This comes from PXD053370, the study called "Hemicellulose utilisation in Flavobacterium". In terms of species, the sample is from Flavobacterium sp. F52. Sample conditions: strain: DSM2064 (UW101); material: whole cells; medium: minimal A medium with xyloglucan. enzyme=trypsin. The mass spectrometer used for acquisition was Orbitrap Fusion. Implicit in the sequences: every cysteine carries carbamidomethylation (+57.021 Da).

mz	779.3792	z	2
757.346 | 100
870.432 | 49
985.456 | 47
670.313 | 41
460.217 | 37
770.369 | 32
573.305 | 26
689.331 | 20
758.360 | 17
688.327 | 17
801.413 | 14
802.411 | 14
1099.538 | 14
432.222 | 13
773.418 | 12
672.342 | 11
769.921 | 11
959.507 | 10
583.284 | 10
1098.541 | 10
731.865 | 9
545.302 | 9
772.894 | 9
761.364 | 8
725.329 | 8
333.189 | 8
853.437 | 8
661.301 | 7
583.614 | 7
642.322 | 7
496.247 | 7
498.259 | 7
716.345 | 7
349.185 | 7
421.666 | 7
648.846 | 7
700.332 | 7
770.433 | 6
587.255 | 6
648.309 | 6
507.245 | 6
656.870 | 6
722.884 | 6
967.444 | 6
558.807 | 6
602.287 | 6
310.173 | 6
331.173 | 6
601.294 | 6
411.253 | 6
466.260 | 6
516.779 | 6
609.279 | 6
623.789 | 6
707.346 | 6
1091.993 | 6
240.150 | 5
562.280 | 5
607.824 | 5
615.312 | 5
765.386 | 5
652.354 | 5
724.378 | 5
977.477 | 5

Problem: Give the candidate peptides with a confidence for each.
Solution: [Gln->pyro-Glu]-QKGYLDLSSSYTGR (confidence 0.99)

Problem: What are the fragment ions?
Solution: [(333.19, "y3"), (349.19, "int(KGY)"), (432.22, "a4"), (460.22, "b4"), (496.25, "y4"), (573.31, "b5"), (583.28, "y5"), (670.31, "y6"), (688.33, "b6"), (757.35, "y7"), (770.37, "parent-H2O++"), (773.42, "a7"), (801.41, "b7"), (802.41, "b7 M+1"), (870.43, "y8"), (967.44, "y9-H2O"), (985.46, "y9"), (1098.54, "y10")]